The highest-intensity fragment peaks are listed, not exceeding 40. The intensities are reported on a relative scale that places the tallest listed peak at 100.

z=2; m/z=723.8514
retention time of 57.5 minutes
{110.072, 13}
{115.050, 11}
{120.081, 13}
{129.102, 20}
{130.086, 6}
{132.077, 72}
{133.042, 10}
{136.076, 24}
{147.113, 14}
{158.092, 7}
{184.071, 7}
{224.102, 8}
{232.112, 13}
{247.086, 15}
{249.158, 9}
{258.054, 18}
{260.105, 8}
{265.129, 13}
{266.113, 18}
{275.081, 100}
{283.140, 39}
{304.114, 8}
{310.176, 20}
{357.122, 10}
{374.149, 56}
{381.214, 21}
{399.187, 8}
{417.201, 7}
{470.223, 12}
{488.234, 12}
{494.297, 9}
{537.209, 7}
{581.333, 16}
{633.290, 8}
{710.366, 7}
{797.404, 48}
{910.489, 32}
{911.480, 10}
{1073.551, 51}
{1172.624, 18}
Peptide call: NC(cam)VYISESLAYK
Assignment confidence: 99%
Mods: carbamidomethylation on C2; Chemical formula: C64H99N15O21S; Intensity explained: 67%; Measured neutral mass: 1445.688 Da; Order not shown by the fragments: N1-C2
Fragment annotation:
mz,ion
147.11,y1+
310.18,y2+
381.21,y3+
494.30,y4+
581.33,y5+
710.37,y6+
797.40,y7+
910.49,y8+
1073.55,y9+
1172.62,y10+
275.08,b2+
374.15,b3+
537.21,b4+
129.10,y1-H2O+
130.09,y1-NH3+
258.05,b2-NH3+
357.12,b3-NH3+
247.09,a2+
232.11,int(C(cam)V-CO)
260.11,int(C(cam)V)
304.11,int(SES)
133.04,imm C(cam)
136.08,imm Y

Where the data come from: Sample species: Dreissena polymorpha. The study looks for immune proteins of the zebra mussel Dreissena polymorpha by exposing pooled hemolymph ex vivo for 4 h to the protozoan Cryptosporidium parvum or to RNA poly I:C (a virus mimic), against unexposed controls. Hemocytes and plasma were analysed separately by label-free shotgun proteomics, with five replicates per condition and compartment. Digestion was done with trypsin. Instrument of acquisition: Q Exactive HF.